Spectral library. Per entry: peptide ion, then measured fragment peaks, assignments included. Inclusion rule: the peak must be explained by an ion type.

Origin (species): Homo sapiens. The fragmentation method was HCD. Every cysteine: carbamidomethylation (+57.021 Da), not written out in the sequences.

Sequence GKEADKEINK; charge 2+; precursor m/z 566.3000
84.081,31 <imm K-NH3>
101.108,3 <imm K>
129.102,100 <y1-H2O>
130.087,8 <y1-NH3>
147.113,24 <y1>
169.097,7 <b2-NH3>
186.124,46 <b2>
244.129,6 <y2-NH3>
261.156,17 <y2>
297.156,10 <b3-H2O>
315.166,17 <b3>
374.240,9 <y3>
386.204,8 <b4>
473.747,13 <y8++>
501.232,10 <b5>
503.282,3 <y4>
537.798,5 <y9++>
557.299,25 <prec-H2O++>
557.800,29 <prec-H2O++ 13C>
629.322,3 <b6>
631.379,9 <y5>
758.362,3 <b7>
817.442,23 <y7>
871.458,11 <b8>
928.472,6 <y8-H2O>
946.487,42 <y8>
985.495,10 <b9>
Reliability: high, 90%

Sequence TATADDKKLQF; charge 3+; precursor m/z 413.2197
86.097,38 <imm L/I>
101.071,15 <imm Q>
120.081,51 <imm F>
145.097,100 <a2>
155.081,16 <b2-H2O>
166.086,16 <y1>
173.092,53 <b2>
276.133,5 <y2-H2O>
277.118,10 <y2-NH3>
288.118,5 <internal-TAD>
389.726,13 <y6++>
447.240,7 <y7++>
482.758,13 <y8++>
524.771,5 <y9-NH3++>
533.283,39 <y9++>
535.327,5 <y4>
559.796,7 <y10-H2O++>
568.801,21 <y10++>
893.474,10 <y7>
964.511,5 <y8>
Reliability: very high, 99%

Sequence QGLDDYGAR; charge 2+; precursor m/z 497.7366
136.076,5 <imm Y>
158.094,10 <a2>
168.078,29 <b2-H2O>
169.062,6 <b2-NH3>
175.120,21 <y1>
186.089,5 <b2>
221.093,3 <internal-YG>
246.158,6 <y2>
281.162,10 <b3-H2O>
282.146,12 <b3-NH3>
286.153,6 <y3-NH3>
299.173,4 <b3>
303.180,33 <y3>
344.147,4 <internal-LDD>
396.191,20 <b4-H2O>
397.173,7 <b4-NH3>
449.217,6 <y4-NH3>
466.245,100 <y4>
488.732,43 <prec-H2O++>
511.219,23 <b5-H2O>
563.263,3 <y5-H2O>
564.251,3 <y5-NH3>
581.272,43 <y5>
678.289,9 <y6-H2O>
696.299,34 <y6>
731.309,5 <b7-H2O>
809.384,14 <y7>
866.405,9 <y8>
Reliability: very high, 99%

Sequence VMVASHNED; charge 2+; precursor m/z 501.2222
110.071,7 <imm H>
203.121,100 <a2>
225.098,9 <internal-SH>
231.116,46 <b2>
244.093,3 <internal-NE>
252.109,5 <internal-HN>
296.135,5 <internal-ASH>
330.184,5 <b3>
339.141,4 <internal-SHN>
377.129,4 <y3>
395.203,10 <internal-VASH>
410.178,5 <internal-ASHN>
468.182,4 <internal-SHNE>
497.163,4 <y4-NH3>
514.189,20 <y4>
583.207,3 <y5-H2O>
584.196,4 <y5-NH3>
601.221,23 <y5>
654.249,4 <y6-H2O>
655.234,8 <y6-NH3>
672.257,34 <y6>
753.315,8 <y7-H2O>
754.302,11 <y7-NH3>
771.325,64 <y7>
885.342,3 <y8-NH3>
902.365,14 <y8>
Reliability: very high, 99%

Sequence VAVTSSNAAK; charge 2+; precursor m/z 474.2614
129.102,12 <y1-H2O>
143.118,94 <a2>
147.113,8 <y1>
171.113,100 <b2>
201.123,14 <y2-NH3>
218.150,11 <y2>
270.181,10 <b3>
272.161,6 <y3-NH3>
273.120,7 <internal-SNA>
289.115,7 <internal-SSN>
289.187,15 <y3>
360.153,8 <internal-SSNA>
386.208,5 <y4-NH3>
403.230,14 <y4>
415.726,6 <y9-H2O++>
490.262,22 <y5>
Reliability: very high, 99%